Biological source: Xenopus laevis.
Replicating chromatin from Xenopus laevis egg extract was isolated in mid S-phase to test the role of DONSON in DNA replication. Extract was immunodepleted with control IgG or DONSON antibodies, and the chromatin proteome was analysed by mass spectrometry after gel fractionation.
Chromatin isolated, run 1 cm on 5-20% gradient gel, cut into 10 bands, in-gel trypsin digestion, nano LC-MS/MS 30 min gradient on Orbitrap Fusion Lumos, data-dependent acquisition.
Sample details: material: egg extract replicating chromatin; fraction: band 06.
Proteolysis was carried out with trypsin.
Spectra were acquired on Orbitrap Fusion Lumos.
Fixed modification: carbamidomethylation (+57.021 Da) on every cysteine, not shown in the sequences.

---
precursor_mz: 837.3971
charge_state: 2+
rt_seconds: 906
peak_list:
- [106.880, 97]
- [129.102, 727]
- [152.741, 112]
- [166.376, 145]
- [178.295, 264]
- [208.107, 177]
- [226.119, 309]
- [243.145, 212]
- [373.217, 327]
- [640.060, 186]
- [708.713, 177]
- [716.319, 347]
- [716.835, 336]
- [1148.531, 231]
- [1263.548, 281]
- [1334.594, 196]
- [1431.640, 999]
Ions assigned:
- b2-NH3, 226.119
- b2, 243.145
- y3, 373.217
- y13++, 716.319
- y10, 1148.531
- y11, 1263.548
- y12, 1334.594
- y13, 1431.640
Proposed sequence: KNPADESWSNATPTR, probability 0.90
Mods: none
Chemical formula: C70H108N22O26
Error: -0.5 ppm
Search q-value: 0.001
Measured neutral mass: 1672.780 Da
Residues whose order the peaks leave open: K1-N2, E6-T12, P13-R15